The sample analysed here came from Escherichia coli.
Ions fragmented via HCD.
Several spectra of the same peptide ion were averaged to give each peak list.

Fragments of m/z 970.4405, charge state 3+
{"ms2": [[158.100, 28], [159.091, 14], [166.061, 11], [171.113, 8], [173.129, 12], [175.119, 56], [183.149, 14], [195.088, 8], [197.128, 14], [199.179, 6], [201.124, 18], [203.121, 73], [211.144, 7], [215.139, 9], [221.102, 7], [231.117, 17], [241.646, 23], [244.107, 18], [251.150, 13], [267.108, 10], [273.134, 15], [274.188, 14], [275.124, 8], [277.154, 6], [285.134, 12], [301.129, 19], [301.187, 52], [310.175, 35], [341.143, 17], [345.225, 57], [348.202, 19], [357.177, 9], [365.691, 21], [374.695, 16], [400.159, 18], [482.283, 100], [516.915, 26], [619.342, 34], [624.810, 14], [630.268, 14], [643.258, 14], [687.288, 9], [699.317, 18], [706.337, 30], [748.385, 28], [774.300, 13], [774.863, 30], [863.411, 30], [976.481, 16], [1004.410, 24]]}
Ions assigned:
- 159.091: imm. W
- 171.113: int. AV
- 175.119: y1
- 183.149: int. PL-CO
- 195.088: int. HG
- 203.121: a2
- 211.144: int. PL
- 231.117: b2
- 241.646: y4^2+
- 244.107: int. GW
- 251.150: int. LH
- 267.108: int. EH
- 273.134: int. HY-CO
- 274.188: y2
- 275.124: int. HH
- 285.134: int. FH
- 301.129: int. HY
- 310.175: y5^2+
- 345.225: y3
- 348.202: int. PLH
- 357.177: int. QID
- 365.691: y6-H2O^2+
- 374.695: y6^2+
- 400.159: int. DFH
- 482.283: y4
- 619.342: y5
- 624.810: y11^2+
- 630.268: b5
- 687.288: b6
- 706.337: y12^2+
- 748.385: y6
- 774.863: y13^2+
- 863.411: y7
- 1004.410: b8
Peptide call: MVDFHGWMM[Oxidation]PLHYGSQIDEHHAVR
Confidence: medium
Alternatives: MVDFHGWM[Oxidation]MPLHYGSQIDEHHAVR, very low
The peaks do not settle the modification site.